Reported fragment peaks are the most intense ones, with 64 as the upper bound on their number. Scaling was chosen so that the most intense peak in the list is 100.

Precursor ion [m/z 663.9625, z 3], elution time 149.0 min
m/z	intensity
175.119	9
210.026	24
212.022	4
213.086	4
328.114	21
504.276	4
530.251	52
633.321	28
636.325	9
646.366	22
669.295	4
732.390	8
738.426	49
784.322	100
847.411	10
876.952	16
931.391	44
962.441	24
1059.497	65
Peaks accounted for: {"y1 +R": 175.119, "y4 +ELS": 504.276, "y5 +E": 633.321, "y6 +V": 732.390, "y7 +D": 847.411, "y8 +D": 962.441, "y9 +P": 1059.497, "y9++": 530.251, "b7": 669.295, "b8 +D": 784.322, "b9 +F": 931.391, "internal PD": 213.086, "internal PDD": 328.114}
Shortlist: {"DRAGGPDDFPDDVEELSR": 0.99}
Mass error: -2.8 ppm; Intensity explained: 75%; Backbone bonds with an ion: 9 of 17; Protein match: Luciferase-like monooxygenase (PP_0088, Q88RP1); Protein's organism: Pseudomonas putida; Neutral mass: 1988.866 Da

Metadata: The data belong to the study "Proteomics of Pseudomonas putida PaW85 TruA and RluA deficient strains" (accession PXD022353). Sample: Pseudomonas putida KT2440. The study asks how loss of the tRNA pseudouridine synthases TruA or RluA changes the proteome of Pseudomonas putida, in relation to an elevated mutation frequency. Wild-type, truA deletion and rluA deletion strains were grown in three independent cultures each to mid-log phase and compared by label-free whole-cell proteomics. Sample details: strain: PaW85 (KT2440 isogenic); material: whole cells; genotype: truA deletion; medium: M9 glucose + casamino acids; time: mid-log phase. Proteins were digested with trypsin. MS instrument: LTQ Orbitrap XL.